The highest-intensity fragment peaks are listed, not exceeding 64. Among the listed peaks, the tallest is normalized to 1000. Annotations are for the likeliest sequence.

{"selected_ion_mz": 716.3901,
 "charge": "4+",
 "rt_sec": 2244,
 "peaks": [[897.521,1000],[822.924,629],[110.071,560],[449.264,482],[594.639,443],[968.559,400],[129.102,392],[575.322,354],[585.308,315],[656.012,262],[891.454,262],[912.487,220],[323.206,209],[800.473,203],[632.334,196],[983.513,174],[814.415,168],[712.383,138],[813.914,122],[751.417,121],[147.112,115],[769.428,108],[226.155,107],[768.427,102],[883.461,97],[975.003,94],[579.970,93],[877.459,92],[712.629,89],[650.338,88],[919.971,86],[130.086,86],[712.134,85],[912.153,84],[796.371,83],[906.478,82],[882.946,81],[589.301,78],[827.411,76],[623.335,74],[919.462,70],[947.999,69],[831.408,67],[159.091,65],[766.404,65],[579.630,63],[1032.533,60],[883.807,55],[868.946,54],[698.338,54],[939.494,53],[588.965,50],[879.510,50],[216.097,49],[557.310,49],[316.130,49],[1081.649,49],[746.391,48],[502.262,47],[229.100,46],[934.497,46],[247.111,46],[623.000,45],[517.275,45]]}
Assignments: Imm-H (110.071); y1-H2O (129.102); y1-NH3 (130.086); y1 (147.112); Imm-W (159.091); int(SQ) (216.097); int(PK) (226.155); int(PM) (229.100); int(PMS) (316.130); int(PPK) (323.206); y8 2+ (449.264); b5 (502.262); y5-H2O (557.310); y5 (575.322); b16 3+ (594.639); b17 3+ (632.334); b18 3+ (656.012); precursor-NH3 4+ (712.134); precursor-NH3 4+ iso1 (712.383); precursor-NH3 4+ iso2 (712.629); y7 (800.473); b15-H2O 2+ (813.914); b15-NH3 2+ (814.415); b15 2+ (822.924); y8-H2O (879.510); b16-NH3 2+ (882.946); b16 2+ (891.454); y8 (897.521); y25 3+ (912.153); y25 3+ iso1 (912.487); b17 2+ (947.999); y9 (968.559); b18-NH3 2+ (975.003); b18 2+ (983.513); y10 (1081.649)
Candidate: KSQSATLLGQRWSSNHLAPPKPMSLK
Match probability: 90%
Alternatives: none in contention
Formula: C126H208N38O36S; Theoretical neutral mass: 2861.5334 Da; Error: -0.7 ppm; Bonds covered: 9 of 25

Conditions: The sample originates from Homo sapiens. For these spectra the fragmentation method was HCD.